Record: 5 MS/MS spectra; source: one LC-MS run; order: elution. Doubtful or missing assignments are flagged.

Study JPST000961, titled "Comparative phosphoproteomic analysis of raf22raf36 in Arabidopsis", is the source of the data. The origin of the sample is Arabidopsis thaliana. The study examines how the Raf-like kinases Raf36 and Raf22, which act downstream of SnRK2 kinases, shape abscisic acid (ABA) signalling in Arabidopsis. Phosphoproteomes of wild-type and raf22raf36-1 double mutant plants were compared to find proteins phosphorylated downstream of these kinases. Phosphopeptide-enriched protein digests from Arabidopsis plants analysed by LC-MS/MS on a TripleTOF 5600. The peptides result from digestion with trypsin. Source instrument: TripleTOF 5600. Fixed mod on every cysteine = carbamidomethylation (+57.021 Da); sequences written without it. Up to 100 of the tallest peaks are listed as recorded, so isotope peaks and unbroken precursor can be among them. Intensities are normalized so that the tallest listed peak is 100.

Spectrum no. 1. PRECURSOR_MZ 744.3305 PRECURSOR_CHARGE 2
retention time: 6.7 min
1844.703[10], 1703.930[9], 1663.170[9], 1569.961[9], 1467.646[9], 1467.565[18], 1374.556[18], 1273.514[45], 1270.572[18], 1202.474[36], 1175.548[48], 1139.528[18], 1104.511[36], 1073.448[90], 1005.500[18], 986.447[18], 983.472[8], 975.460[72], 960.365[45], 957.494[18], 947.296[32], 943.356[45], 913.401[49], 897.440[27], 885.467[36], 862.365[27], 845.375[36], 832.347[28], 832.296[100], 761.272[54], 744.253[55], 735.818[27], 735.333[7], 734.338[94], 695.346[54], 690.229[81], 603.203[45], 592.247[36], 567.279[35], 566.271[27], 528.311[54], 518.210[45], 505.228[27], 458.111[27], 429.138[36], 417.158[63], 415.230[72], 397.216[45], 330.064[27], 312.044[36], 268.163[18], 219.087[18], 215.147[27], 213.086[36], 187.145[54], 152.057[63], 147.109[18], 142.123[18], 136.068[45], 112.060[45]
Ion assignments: 147.11 [y1]; 429.14 [y3]; 603.20 [y5]; 690.23 [y6]; 761.27 [y7]; 832.30 [y8]; 960.37 [y9]; 1073.45 [y10]; 1202.47 [y11]; 1273.51 [y12]; 1374.56 [y13]; 528.31 [b5]; 885.47 [b9]; 505.23 [y5-H3PO4]; 592.25 [y6-H3PO4]; 734.34 [y8-H3PO4]; 943.36 [y9-NH3]; 975.46 [y10-H3PO4]; 1104.51 [y11-H3PO4]; 1175.55 [y12-H3PO4]; 268.16 [b3-H2O]; 187.15 [a2]; 695.35 [precursor-H3PO4++]; 735.82 [precursor-NH3++]
Proposed peptides:
1. ITAELQAASSSDS[Phospho]K, 75%
2. ITAELQAASSS[Phospho]DSK, 10%
Too few site-determining ions to place the modification firmly.
Measured neutral mass: 1486.646 Da

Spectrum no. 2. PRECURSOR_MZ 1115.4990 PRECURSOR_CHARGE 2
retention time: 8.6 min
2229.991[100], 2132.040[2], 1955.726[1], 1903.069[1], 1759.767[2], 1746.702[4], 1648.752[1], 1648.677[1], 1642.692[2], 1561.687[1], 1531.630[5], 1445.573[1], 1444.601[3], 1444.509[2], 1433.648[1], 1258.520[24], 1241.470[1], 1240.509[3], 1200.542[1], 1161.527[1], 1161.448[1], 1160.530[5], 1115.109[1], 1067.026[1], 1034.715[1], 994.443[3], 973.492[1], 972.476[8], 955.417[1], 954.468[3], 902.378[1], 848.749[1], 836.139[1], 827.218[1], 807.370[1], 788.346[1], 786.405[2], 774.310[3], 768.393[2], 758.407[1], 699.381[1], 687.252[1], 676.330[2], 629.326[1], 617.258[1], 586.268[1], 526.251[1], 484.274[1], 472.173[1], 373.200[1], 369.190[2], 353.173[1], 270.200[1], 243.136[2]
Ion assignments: 774.31 [y6]; 902.38 [y7]; 1161.45 [y9]; 1258.52 [y10]; 1444.60 [y11]; 1531.63 [y12]; 1746.70 [y14]; 994.44 [y16++]; 243.14 [b2]; 484.27 [b4]; 699.38 [b6]; 786.41 [b7]; 972.48 [b8]; 676.33 [y6-H3PO4]; 1160.53 [y10-H3PO4]; 1240.51 [y10-H2O]; 1241.47 [y10-NH3]; 1433.65 [y12-H3PO4]; 1561.69 [y13-H3PO4]; 1642.69 [y13-NH3]; 1648.75 [y14-H3PO4]; 768.39 [b7-H2O]; 954.47 [b8-H2O]; 758.41 [a7]; 2229.99 [precursor]; 1161.53 [y10-H3PO4 isotope]
Proposed peptides:
1. IELQSQSWPMQQSFS[Phospho]PEK, 80%
2. IELQSQSWPMQQS[Phospho]FSPEK, 15%
Too few site-determining ions to place the modification firmly.
Measured neutral mass: 2228.983 Da

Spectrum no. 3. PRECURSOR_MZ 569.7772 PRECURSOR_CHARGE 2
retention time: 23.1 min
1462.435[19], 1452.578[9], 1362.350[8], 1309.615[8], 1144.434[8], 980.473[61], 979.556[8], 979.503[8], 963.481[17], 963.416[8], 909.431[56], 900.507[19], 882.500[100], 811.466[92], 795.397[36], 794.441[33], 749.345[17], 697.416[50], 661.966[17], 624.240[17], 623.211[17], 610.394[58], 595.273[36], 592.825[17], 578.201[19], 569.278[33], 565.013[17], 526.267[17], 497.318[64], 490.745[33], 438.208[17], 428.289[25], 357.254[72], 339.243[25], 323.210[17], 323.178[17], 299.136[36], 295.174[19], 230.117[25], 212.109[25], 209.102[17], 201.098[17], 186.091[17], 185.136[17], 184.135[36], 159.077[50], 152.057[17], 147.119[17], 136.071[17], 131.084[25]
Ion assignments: 357.25 [y3]; 428.29 [y4]; 795.40 [y7]; 909.43 [y8]; 980.47 [y9]; 490.75 [y9++]; 159.08 [b2]; 230.12 [b3]; 497.32 [y5-H3PO4]; 610.39 [y6-H3PO4]; 697.42 [y7-H3PO4]; 811.47 [y8-H3PO4]; 882.50 [y9-H3PO4]; 526.27 [b6-H2O]; 131.08 [a2]
Proposed peptides:
1. ASANSLS[Phospho]APIK, 99%
Molecular formula: C45H80N13O19P | Calculated mass: 1137.5431 Da | Backbone bonds with an ion: 5 of 10 | Measured neutral mass: 1137.540 Da | Order not shown by the fragments: A1-S2, S5-S7, P9-K11

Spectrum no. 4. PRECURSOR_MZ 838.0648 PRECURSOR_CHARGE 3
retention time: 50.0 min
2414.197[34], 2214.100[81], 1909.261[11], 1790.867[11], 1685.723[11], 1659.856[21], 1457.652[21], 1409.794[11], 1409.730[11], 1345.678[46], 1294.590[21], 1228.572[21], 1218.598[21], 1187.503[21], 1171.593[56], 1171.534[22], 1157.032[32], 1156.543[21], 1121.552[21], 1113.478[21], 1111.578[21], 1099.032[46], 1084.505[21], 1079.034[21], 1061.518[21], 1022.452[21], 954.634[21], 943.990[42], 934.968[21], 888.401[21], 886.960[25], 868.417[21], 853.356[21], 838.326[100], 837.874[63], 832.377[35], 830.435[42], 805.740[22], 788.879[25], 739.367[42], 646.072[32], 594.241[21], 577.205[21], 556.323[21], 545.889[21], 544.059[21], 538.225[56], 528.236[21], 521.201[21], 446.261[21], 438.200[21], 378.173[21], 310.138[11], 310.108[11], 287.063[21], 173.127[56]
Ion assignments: 1171.59 [y11]; 1345.68 [y13]; 1659.86 [y16]; 830.44 [y16++]; 886.96 [y17++]; 943.99 [y18++]; 1084.51 [y20++]; 1156.54 [y22++]; 853.36 [b8]; 934.97 [y18-H2O++]; 1079.03 [y21-H3PO4++]; 2214.10 [y22-H3PO4]; 528.24 [b6-H3PO4]; 1099.03 [b22-H3PO4++]; 173.13 [a2]; 832.38 [precursor-NH3+++]
Proposed peptides:
1. TVGSS[Phospho]NNISVQSSPSHGYTPTIAK, 55%
2. TVGS[Phospho]SNNISVQSSPSHGYTPTIAK, 30%
Too few site-determining ions to place the modification firmly.
Measured neutral mass: 2511.173 Da

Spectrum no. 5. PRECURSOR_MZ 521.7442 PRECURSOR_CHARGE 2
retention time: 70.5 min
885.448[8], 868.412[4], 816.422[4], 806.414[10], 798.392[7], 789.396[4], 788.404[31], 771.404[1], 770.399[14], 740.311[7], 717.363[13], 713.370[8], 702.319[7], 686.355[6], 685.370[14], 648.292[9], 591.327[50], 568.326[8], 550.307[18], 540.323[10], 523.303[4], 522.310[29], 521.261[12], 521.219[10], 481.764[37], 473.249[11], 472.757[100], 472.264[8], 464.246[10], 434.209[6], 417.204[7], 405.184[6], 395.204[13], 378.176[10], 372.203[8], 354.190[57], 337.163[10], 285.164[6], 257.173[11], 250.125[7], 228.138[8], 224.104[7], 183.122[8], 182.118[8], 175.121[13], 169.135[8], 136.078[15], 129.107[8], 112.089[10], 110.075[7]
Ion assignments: 175.12 [y1]; 395.20 [y3]; 591.33 [y5]; 285.16 [b3]; 648.29 [b6]; 378.18 [y3-NH3]; 740.31 [y6-H2O]; 717.36 [y7-H3PO4]; 788.40 [y8-H3PO4]; 354.19 [b4-H3PO4]; 550.31 [b6-H3PO4]; 713.37 [b7-H3PO4]; 770.40 [b8-H3PO4]; 257.17 [a3]; 472.76 [precursor-H3PO4++]; 136.08 [immonium Y]; 771.40 [b8-H3PO4 isotope]
Proposed peptides:
1. RAGS[Phospho]PVYGR, 99%
Molecular formula: C41H68N15O15P | Calculated mass: 1041.4757 Da | Backbone bonds with an ion: 4 of 8 | Measured neutral mass: 1041.474 Da | Order not shown by the fragments: R1-G3, P5-V6, Y7-G8